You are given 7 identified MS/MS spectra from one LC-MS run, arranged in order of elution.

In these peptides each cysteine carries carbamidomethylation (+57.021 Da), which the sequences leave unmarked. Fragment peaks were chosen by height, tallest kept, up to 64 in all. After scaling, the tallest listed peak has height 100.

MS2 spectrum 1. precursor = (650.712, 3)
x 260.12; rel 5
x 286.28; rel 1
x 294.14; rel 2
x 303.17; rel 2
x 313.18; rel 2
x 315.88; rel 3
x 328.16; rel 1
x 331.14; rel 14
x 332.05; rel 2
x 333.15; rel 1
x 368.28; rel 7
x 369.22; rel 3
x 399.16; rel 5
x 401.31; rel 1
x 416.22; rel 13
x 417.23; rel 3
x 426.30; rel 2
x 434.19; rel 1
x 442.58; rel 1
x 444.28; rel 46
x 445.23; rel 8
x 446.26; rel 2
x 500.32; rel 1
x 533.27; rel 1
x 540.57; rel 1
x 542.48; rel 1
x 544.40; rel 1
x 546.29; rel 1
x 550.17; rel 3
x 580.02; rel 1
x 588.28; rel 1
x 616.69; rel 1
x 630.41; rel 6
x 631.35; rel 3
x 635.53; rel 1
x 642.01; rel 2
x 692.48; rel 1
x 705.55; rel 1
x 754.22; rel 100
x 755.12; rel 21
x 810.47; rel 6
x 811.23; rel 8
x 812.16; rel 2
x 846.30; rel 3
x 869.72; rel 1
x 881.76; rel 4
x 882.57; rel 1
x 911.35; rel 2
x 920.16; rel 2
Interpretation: GMAAIPSDQIGVAILKPLR, 90%
Theoretical neutral mass: 1949.1132 Da
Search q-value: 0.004
Order not shown by the fragments: G1-M2, P6-R19
Ion assignments: 260.12 -> b3, 303.17 -> a4, 331.14 -> b4, 368.28 -> y3-NH3, 416.22 -> a5, 444.28 -> b5, 445.23 -> b5 iso1, 754.22 -> y14++, 846.30 -> y16++, 881.76 -> y17++

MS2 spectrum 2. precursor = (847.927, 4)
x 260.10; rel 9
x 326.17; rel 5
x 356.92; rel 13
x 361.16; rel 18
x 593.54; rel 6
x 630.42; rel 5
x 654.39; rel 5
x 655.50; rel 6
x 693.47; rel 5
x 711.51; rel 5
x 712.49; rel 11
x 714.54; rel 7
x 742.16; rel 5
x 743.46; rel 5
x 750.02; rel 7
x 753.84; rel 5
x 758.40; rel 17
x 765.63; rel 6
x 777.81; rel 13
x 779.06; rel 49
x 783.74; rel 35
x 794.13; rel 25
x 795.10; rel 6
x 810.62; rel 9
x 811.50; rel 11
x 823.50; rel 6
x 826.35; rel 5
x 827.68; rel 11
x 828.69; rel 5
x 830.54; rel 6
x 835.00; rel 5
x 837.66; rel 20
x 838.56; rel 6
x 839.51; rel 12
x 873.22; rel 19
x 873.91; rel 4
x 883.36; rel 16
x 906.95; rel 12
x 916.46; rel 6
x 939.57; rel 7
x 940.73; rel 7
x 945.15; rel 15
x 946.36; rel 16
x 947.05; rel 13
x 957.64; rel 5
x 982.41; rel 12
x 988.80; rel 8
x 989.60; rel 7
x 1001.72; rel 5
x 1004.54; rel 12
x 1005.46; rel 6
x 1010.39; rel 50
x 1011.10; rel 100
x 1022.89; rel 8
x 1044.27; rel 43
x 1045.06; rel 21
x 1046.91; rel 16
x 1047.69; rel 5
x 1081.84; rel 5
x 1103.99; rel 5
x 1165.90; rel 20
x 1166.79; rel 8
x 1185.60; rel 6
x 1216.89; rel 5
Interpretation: MQTPVDATNTPAWATLAHLQSTLIDGPHVM(+15.99)R, 98%
Theoretical neutral mass: 3387.6704 Da
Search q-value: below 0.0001
Order not shown by the fragments: M1-Q2, P4-A7, T8-T10, P11-A12, A14-A17, H18-D25, G26-R31
Ion assignments: 260.10 -> b2, 356.92 -> y6++, 361.16 -> b3, 654.39 -> b6-H2O, 712.49 -> y6, 743.46 -> b7, 777.81 -> y21+++, 810.62 -> y14++, 826.35 -> b8-H2O, 945.15 -> b18-H2O++ or y26+++, 988.80 -> y18++, 1010.39 -> b19++ or y28+++, 1044.27 -> y29+++, 1081.84 -> y19++, 1165.90 -> y21++

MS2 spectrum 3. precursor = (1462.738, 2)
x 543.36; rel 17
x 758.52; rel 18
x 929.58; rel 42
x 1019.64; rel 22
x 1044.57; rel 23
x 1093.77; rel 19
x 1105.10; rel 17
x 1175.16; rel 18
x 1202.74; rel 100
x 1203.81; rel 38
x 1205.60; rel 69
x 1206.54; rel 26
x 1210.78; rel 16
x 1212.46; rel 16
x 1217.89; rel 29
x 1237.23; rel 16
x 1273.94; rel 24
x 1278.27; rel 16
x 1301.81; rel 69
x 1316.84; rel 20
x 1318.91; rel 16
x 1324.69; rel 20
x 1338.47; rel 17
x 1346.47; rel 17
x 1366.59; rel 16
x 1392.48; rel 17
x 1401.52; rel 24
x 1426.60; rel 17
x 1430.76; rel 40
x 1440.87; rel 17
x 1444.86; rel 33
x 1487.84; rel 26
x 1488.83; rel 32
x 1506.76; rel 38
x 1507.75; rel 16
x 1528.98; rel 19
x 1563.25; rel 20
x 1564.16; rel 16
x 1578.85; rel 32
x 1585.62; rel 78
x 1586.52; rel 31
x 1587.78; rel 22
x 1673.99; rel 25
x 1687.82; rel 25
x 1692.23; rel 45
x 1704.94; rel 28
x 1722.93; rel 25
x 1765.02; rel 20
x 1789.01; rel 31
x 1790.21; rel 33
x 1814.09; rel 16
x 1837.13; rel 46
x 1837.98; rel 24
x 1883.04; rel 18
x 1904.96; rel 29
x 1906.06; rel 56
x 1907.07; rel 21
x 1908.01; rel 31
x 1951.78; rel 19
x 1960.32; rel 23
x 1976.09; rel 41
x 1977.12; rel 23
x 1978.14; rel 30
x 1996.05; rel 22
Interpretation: SGSISVAMGNLAYDASVVGTDPSSDLAVLK, 90%
Theoretical neutral mass: 2923.4485 Da
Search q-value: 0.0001
Order not shown by the fragments: S1-L11, S16-V17, G19-T20, P22-D25, L26-K30
Ion assignments: 543.36 -> y5, 929.58 -> y9, 1044.57 -> y10, 1202.74 -> y12, 1203.81 -> y12 iso1, 1301.81 -> y13, 1366.59 -> b14, 1487.84 -> y15, 1506.76 -> b16-H2O, 1673.99 -> y17, 1704.94 -> b18-H2O, 1722.93 -> b18, 1837.13 -> y18, 1837.98 -> y18 iso1, 1908.01 -> y19, 1996.05 -> b21

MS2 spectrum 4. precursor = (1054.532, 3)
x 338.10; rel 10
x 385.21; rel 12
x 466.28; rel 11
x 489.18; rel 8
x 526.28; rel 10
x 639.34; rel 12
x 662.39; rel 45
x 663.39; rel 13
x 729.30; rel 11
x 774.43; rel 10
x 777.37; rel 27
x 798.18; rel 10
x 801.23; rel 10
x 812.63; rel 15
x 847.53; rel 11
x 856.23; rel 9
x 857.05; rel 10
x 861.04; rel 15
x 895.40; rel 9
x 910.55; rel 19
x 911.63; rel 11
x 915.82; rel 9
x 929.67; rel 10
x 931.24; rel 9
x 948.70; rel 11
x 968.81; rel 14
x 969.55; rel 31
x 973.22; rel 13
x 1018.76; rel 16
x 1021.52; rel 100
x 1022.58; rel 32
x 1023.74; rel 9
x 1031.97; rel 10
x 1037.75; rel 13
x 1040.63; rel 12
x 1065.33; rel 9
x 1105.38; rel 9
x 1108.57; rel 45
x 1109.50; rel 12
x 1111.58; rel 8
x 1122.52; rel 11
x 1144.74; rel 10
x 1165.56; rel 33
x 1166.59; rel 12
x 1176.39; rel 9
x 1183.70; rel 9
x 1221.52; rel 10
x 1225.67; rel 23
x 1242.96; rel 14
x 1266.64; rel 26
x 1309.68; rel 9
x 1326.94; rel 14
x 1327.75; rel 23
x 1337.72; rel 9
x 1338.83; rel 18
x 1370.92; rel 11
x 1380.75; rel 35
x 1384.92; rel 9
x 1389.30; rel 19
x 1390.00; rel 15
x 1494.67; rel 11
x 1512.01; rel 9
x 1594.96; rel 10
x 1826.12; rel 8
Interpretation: AEAIPSDLIEWTGGSALIATGSPFDPVQYR, 90%
Theoretical neutral mass: 3160.5717 Da
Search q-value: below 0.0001
Order not shown by the fragments: A1-I4, P5-I9, E10-W11, T12-I18, P23-F24, P26-V27, Y29-R30
Ion assignments: 338.10 -> y2, 385.21 -> b4, 466.28 -> y3, 662.39 -> y5, 663.39 -> y5 iso1, 777.37 -> y6, 847.53 -> b17-H2O++, 910.55 -> b9, 911.63 -> b9 iso1, 948.70 -> b19++, 1018.76 -> b21-H2O++, 1021.52 -> y8, 1022.58 -> y8 iso1, 1108.57 -> y9, 1109.50 -> y9 iso1, 1165.56 -> y10, 1166.59 -> y10 iso1, 1225.67 -> b11, 1266.64 -> y11, 1337.72 -> y12, 1389.30 -> y26++

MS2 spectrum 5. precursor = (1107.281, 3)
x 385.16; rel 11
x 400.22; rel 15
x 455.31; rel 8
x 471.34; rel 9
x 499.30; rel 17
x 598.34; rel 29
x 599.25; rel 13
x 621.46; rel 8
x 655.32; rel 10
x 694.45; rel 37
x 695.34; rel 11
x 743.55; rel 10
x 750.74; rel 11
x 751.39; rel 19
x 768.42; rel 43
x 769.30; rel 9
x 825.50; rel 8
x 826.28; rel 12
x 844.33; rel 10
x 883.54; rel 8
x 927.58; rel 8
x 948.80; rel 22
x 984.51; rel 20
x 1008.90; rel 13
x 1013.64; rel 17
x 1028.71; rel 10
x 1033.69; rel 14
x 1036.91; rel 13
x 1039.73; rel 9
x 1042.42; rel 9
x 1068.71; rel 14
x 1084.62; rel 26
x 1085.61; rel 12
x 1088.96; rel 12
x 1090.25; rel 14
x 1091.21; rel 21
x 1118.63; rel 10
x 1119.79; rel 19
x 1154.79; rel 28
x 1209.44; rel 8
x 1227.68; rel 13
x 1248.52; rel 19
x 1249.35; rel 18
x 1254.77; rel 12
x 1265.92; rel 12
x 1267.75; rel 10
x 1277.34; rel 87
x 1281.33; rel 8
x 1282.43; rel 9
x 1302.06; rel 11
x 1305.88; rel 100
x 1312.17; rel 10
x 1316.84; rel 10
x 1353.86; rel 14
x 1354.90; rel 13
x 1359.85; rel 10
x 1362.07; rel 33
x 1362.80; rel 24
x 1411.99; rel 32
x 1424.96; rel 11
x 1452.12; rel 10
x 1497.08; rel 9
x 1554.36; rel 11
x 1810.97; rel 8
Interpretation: NVDAVVIGGGMAGLVAAWQLTQAGLKPVLVESR, 90%
Theoretical neutral mass: 3318.8122 Da
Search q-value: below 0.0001
Order not shown by the fragments: N1-A4, I7-G8, G10-M11, A17-L25, K26-R33
Ion assignments: 400.22 -> b4, 471.34 -> a5, 499.30 -> b5, 598.34 -> b6, 599.25 -> b6 iso1, 694.45 -> b7-NH3, 695.34 -> b7-NH3 iso1, 751.39 -> b8-NH3, 768.42 -> b8, 769.30 -> b8 iso1, 825.50 -> b9, 927.58 -> y8, 948.80 -> y17++, 984.51 -> y18++, 1013.64 -> b11, 1033.69 -> y19++, 1084.62 -> b12, 1085.61 -> b12 iso1, 1090.25 -> y20++, 1118.63 -> y21++, 1248.52 -> y24++, 1254.77 -> b14, 1267.75 -> y25-H2O++, 1353.86 -> b15, 1354.90 -> b15 iso1, 1362.07 -> y27++

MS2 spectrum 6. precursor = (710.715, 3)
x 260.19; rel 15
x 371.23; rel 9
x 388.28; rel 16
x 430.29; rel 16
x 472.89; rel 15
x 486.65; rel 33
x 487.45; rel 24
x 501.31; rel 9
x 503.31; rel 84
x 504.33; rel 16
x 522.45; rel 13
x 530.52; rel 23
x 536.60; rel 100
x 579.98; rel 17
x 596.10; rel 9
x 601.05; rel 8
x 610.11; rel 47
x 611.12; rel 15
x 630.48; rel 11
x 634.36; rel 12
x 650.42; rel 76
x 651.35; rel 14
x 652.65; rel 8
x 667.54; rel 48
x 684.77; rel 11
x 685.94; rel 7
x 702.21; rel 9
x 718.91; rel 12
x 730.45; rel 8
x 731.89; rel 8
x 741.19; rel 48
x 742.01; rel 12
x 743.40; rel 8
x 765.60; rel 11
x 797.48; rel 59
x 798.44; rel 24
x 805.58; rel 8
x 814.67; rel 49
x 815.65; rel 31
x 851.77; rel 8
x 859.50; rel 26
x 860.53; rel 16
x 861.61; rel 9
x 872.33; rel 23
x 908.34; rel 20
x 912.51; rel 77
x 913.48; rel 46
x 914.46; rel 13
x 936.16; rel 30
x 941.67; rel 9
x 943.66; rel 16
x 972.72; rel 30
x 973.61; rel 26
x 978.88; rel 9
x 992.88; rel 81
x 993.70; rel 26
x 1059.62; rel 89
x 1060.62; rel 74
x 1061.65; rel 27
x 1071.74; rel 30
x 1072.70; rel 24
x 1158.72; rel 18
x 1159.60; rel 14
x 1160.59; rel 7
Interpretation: YRLPLSEIVFDFFDQLK, 99%
Theoretical neutral mass: 2129.1197 Da
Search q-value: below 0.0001
Order not shown by the fragments: Y1-S6
Ion assignments: 260.19 -> y2, 388.28 -> y3, 430.29 -> b7++, 486.65 -> b8++, 503.31 -> y4, 504.33 -> y4 iso1, 530.52 -> y8++ or b4, 536.60 -> b9++, 579.98 -> y9++, 601.05 -> b10-H2O++, 610.11 -> b10++, 650.42 -> y5, 651.35 -> y5 iso1, 667.54 -> b11++, 730.45 -> b6, 731.89 -> b12-H2O++, 741.19 -> b12++, 797.48 -> y6, 798.44 -> y6 iso1, 805.58 -> b13-H2O++, 814.67 -> b13++, 859.50 -> b7, 860.53 -> b7 iso1, 872.33 -> b14++, 912.51 -> y7, 913.48 -> y7 iso1, 936.16 -> b15++, 972.72 -> b8, 992.88 -> b16++, 1059.62 -> y8, 1060.62 -> y8 iso1, 1071.74 -> b9, 1072.70 -> b9 iso1, 1158.72 -> y9, 1159.60 -> y9 iso1

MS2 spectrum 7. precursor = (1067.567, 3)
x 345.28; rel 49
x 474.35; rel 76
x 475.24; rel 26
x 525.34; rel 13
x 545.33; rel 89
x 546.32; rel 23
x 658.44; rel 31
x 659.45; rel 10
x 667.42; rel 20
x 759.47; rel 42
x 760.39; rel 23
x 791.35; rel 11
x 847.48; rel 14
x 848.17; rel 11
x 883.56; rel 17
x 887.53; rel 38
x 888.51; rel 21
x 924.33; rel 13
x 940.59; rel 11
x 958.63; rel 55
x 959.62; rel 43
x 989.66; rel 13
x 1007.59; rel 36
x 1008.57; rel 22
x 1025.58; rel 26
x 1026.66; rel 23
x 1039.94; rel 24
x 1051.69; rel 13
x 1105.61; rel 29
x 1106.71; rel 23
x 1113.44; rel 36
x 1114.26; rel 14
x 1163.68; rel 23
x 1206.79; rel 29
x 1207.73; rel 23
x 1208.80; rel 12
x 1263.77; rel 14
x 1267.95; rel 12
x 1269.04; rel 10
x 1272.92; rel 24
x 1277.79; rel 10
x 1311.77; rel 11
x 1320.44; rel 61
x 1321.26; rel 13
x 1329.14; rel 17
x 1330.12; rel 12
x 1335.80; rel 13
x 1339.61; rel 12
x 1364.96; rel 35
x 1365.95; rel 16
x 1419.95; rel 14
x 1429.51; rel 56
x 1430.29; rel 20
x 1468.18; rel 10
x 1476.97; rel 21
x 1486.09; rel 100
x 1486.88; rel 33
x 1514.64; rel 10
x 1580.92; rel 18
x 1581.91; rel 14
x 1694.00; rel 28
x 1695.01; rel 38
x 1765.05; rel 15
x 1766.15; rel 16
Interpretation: SGAPIVAAGTTVGNAAELLATETFAQTLAELGR, 99%
Theoretical neutral mass: 3199.6725 Da
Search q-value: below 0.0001
Order not shown by the fragments: S1-V6, G9-V12, G13-L18, L31-R33
Ion assignments: 345.28 -> y3, 474.35 -> y4, 475.24 -> y4 iso1, 525.34 -> b6, 545.33 -> y5, 546.32 -> y5 iso1, 658.44 -> y6, 659.45 -> y6 iso1, 667.42 -> b8, 759.47 -> y7, 760.39 -> y7 iso1, 791.35 -> b18++, 847.48 -> b19++, 887.53 -> y8, 888.51 -> y8 iso1, 940.59 -> y9-H2O, 958.63 -> y9, 959.62 -> y9 iso1, 1007.59 -> b12-H2O, 1008.57 -> b12-H2O iso1, 1025.58 -> b12, 1105.61 -> y10, 1106.71 -> y10 iso1, 1113.44 -> b24-H2O++, 1206.79 -> y11, 1207.73 -> y11 iso1, 1267.95 -> y25++, 1335.80 -> y12, 1419.95 -> b30-H2O++, 1580.92 -> b18, 1581.91 -> b18 iso1, 1694.00 -> b19, 1765.05 -> b20, 1766.15 -> b20 iso1

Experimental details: Derived from Cutibacterium granulosum DSM 20700. The protease used was trypsin. MS/MS on Orbitrap Fusion Lumos, fragmentation by CID. Fragments were measured at unit resolution, so match them within 0.5 m/z.